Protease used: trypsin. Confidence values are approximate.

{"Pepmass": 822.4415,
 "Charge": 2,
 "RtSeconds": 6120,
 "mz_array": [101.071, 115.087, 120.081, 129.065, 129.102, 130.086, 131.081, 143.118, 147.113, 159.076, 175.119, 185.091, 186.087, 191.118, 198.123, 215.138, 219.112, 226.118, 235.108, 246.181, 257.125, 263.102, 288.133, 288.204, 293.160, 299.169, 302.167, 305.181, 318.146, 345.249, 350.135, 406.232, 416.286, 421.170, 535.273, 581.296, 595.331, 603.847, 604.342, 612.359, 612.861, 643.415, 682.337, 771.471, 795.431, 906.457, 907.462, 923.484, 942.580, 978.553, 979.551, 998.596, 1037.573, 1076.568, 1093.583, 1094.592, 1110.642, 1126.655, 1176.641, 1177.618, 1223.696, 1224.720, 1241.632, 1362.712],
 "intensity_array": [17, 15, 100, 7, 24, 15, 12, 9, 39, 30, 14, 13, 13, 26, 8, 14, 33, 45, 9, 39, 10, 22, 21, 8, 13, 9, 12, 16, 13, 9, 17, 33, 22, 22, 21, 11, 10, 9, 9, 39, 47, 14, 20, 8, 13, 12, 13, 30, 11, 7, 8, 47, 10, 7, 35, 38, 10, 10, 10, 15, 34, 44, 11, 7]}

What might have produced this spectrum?
ASFDPQGGLQNIAVVK
Conf.: near certain, 99%
Other contenders: none

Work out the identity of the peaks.
147.113	y_1 +K
246.181	y_2 +V
345.249	y_3 +V
416.286	y_4 +A
643.415	y_6 +NI
771.471	y_7 +Q
998.596	y_10 +GGL
1126.655	y_11 +Q
1223.696	y_12 +P
612.359	y_12++
159.076	b_2 +AS
421.170	b_4 +FD
129.102	y_1-H2O
130.086	y_1-NH3
603.847	y_12-NH3++
288.133	b_3-H2O
131.081	a_2
299.169	internal GLQ
350.135	internal SFD
101.071	imm Q
120.081	imm F
612.861	y_12++ 13C

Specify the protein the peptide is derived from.
H-2 class II histocompatibility antigen, A-B alpha chain (H2-Aa, P14434), residues 79 to 94.

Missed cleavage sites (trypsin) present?
Zero missed sites.